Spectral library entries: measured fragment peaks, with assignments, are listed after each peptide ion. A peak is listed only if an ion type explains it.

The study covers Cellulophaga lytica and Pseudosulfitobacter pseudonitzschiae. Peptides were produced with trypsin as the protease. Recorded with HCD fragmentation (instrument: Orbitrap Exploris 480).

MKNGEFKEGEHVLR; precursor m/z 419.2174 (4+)
```
• [102.055, 17] = Imm-E
• [104.053, 100] = Imm-M
• [110.071, 32] = Imm-H
• [120.081, 45] = Imm-F
• [172.072, 12] = int NG
• [175.119, 35] = y1
• [187.071, 9] = int GE
• [260.145, 7] = b2
• [262.669, 38] = y4^2+
• [276.172, 10] = int FK
• [288.203, 44] = y2
• [301.115, 17] = int NGE
• [355.700, 23] = y6^2+
• [372.206, 50] = y9^3+
• [387.271, 60] = y3
• [411.215, 43] = y7-H2O^2+
• [414.964, 9] = precursor-NH3^4+
• [429.868, 7] = b11^3+
• [434.230, 18] = y11^3+
• [472.242, 38] = y12^3+
• [475.761, 9] = y8-NH3^2+
• [484.270, 54] = y8^2+
• [514.939, 95] = y13^3+
• [524.331, 32] = y4
• [557.805, 31] = y9^2+
• [560.249, 7] = b5
• [613.320, 8] = y10-H2O^2+
• [622.327, 7] = y10^2+
• [650.836, 43] = y11^2+
• [653.373, 7] = y5
• [698.849, 7] = y12-H2O^2+
• [699.341, 9] = y12-NH3^2+
• [707.860, 51] = y12^2+
• [710.397, 42] = y6
• [821.436, 7] = y7-H2O
• [839.440, 48] = y7
• [1114.602, 8] = y9
```
Reliability: near certain

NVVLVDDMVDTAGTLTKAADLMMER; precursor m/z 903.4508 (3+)
```
• [175.120, 8] = y1
• [185.165, 15] = int VL-CO
• [186.124, 99] = a2
• [213.160, 18] = int VL
• [214.119, 100] = b2
• [285.193, 9] = a3
• [313.187, 96] = b3
• [362.103, 7] = int DDM
• [426.272, 31] = b4
• [461.170, 11] = int VDDM
• [566.248, 7] = y4
• [679.326, 21] = y5
• [794.361, 7] = y6
• [804.907, 17] = y15^2+
• [862.425, 23] = y16^2+
• [911.956, 19] = y17^2+
• [936.428, 20] = y8
• [977.477, 15] = y18^2+
• [1034.998, 18] = y19^2+
• [1064.520, 14] = y9
• [1083.496, 8] = b10-NH3
• [1092.513, 69] = y20^2+
• [1133.520, 9] = y21-NH3^2+
• [1142.043, 73] = y21^2+
• [1165.576, 18] = y10
• [1198.583, 62] = y22^2+
• [1248.116, 38] = y23^2+
• [1278.667, 17] = y11
• [1436.724, 20] = y13
• [1507.741, 12] = y14
```
Reliability: near certain

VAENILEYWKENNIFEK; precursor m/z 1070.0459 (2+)
```
• [129.102, 20] = y1-H2O
• [136.076, 16] = Imm-Y
• [147.113, 22] = y1
• [171.113, 24] = b2
• [258.145, 18] = y2-H2O
• [276.156, 20] = y2
• [300.154, 16] = b3
• [315.130, 19] = int AEN
• [341.219, 100] = int NIL
• [414.199, 51] = b4
• [423.224, 64] = y3
• [428.215, 24] = int AENI
• [499.287, 34] = a5
• [510.254, 16] = b5-NH3
• [527.283, 64] = b5
• [640.369, 19] = b6
• [752.382, 16] = b7-NH3
• [764.394, 22] = y6
• [769.418, 15] = b7
• [893.437, 43] = y7
• [920.473, 27] = y14^2+
• [932.475, 21] = b8
• [984.992, 21] = y15^2+
• [1020.497, 16] = y16^2+
• [1021.529, 56] = y8
• [1061.044, 16] = precursor-H2O^2+
• [1061.528, 42] = precursor-NH3^2+
• [1190.593, 15] = y9-NH3
• [1207.613, 66] = y9
• [1499.717, 58] = y11
• [1612.799, 56] = y12
```
Reliability: near certain

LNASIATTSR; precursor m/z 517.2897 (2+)
```
• [158.093, 13] = y1-NH3
• [175.119, 72] = y1
• [228.134, 44] = b2
• [271.179, 13] = a3
• [368.200, 20] = y7^2+
• [464.248, 16] = y4
• [482.266, 14] = b5-NH3
• [499.296, 66] = b5
• [535.284, 57] = y5
• [648.371, 33] = y6
• [718.375, 28] = y7-NH3
• [735.399, 100] = y7
• [806.436, 57] = y8
• [920.472, 33] = y9
```
Reliability: very likely